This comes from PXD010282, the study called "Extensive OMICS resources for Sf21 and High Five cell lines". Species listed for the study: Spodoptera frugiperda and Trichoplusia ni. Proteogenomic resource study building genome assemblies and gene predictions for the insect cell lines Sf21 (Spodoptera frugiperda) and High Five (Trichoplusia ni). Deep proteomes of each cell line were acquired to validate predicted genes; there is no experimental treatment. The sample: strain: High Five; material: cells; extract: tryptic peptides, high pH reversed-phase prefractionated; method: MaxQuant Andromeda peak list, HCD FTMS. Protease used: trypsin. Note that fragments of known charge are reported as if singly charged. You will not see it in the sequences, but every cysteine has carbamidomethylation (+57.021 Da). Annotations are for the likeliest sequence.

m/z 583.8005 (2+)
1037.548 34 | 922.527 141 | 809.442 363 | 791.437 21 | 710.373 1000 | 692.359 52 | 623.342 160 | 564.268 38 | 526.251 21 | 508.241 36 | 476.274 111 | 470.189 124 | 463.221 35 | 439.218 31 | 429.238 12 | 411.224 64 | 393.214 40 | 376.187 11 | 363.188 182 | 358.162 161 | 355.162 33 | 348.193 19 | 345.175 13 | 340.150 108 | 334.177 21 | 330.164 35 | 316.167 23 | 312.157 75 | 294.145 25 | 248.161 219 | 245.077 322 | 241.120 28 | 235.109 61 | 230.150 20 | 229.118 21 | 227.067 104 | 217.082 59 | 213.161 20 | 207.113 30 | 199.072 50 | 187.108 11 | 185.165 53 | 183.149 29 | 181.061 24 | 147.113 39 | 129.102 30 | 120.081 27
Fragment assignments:
147.113	y1 +K
248.161	y2 +T
363.188	y3 +D
476.274	y4 +I
623.342	y5 +F
710.373	y6 +S
809.442	y7 +V
922.527	y8 +L
1037.548	y9 +D
245.077	b2 +ED
358.162	b3 +L
129.102	y1-H2O
230.150	y2-H2O
345.175	y3-H2O
692.359	y6-H2O
791.437	y7-H2O
227.067	b2-H2O
340.150	b3-H2O
439.218	b4-H2O
526.251	b5-H2O
217.082	a2
330.164	a3
185.165	int LV-CO
187.108	int VS
207.113	int SF-CO
213.161	int LV
229.118	int DL
235.109	int SF
316.167	int VSF-H2O
334.177	int VSF
348.193	int SFI
376.187	int FID
463.221	int SFID
120.081	immonium F
Top candidate: EDLVSFIDTK (confidence 99%)
Mods: none
Elemental formula: C52H83N11O19
Theoretical neutral mass: 1165.5867 Da
Precursor mass error: -0.2 ppm
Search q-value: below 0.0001
Precursor neutral mass: 1165.586 Da